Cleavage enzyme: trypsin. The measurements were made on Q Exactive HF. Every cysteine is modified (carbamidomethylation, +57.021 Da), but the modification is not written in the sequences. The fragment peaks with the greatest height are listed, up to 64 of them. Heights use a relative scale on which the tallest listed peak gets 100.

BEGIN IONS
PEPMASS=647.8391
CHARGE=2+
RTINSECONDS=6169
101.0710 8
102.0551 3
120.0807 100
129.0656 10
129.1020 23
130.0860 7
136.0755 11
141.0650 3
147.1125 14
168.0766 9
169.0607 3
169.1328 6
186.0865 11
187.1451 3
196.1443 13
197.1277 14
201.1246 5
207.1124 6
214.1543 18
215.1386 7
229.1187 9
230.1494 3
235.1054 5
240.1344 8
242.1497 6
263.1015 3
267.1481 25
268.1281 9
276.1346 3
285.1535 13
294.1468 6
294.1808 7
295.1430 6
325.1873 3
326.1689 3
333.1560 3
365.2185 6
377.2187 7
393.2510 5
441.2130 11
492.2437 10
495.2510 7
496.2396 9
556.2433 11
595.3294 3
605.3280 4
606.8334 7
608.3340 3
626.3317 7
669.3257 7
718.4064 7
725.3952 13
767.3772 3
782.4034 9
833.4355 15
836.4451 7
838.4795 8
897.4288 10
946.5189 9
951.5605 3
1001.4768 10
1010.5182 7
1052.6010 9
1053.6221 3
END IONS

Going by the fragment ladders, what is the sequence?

The precursor ion at m/z 647.8391 carries charge 2+, so its neutral mass is 1293.664 Da.

y ions: C-terminus first, starting mass water plus a proton (19.018):
y1 147.1125: +128.0947 = K
y2 294.1468: +147.0343 = M(+15.99)
y3 441.2130: +147.0662 = F
y4 556.2433: +115.0303 = D
y5 669.3257: +113.0824 = L/I
y6 782.4034: +113.0777 = L/I
y7 897.4288: +115.0254 = D
y8 1010.5182: +113.0894 = L/I
Whole peptide (MH+) minus the last y ion: 284.15 = a gap (could be Q + R, in either order)

b ladder, starting at 1.007 for a proton, read from the N-terminus:
b2 186.0865: +185.0792 = a gap (could be A + N, or G + Q, in either order)
b3 285.1535: +99.0670 = V

Together the steps give <185.0792>VLDLLDFM[Oxidation]K, with each open stretch written as its mass. Leu and Ile weigh the same, so both are written L.

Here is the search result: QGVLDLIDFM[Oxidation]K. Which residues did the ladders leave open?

QG weighs 185.080, for the gap of 185.0792.
Total: 1293.664 Da calculated, 1293.664 Da from the precursor.

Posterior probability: 99%
Assigned peaks: a1 at 101.0710 | F immonium at 120.0807 | y1-H2O at 129.1020 | y1-NH3 at 130.0860 | y1 at 147.1125 | b2-H2O at 168.0766 | b2-NH3 at 169.0607 | b2 at 186.0865 | internal LD-CO at 201.1246 | internal LD at 229.1187 | y2-CH4SO at 230.1494 | internal DF-CO at 235.1054 | internal DF at 263.1015 | b3-H2O at 267.1481 | b3-NH3 at 268.1281 | y2-H2O at 276.1346 | b3 at 285.1535 | y2 at 294.1468 | y3-CH4SO at 377.2187 | y3 at 441.2130 | y4-CH4SO at 492.2437 | b5-H2O at 495.2510 | b5-NH3 at 496.2396 | y4 at 556.2433 | y5-CH4SO at 605.3280 | b6-H2O at 608.3340 | y5 at 669.3257 | y6-CH4SO at 718.4064 | y6 at 782.4034 | y7-CH4SO at 833.4355 | b8-H2O at 836.4451 | y7 at 897.4288 | y8-CH4SO at 946.5189 | y8 at 1010.5182
Probably co-isolated: QITLIVNFAFK (2+, m/z 647.38): b2 at 242.1497 | y2 at 294.1808 | y3 at 365.2185 | y6 at 725.3952 | y7 at 838.4795 | y8 at 951.5605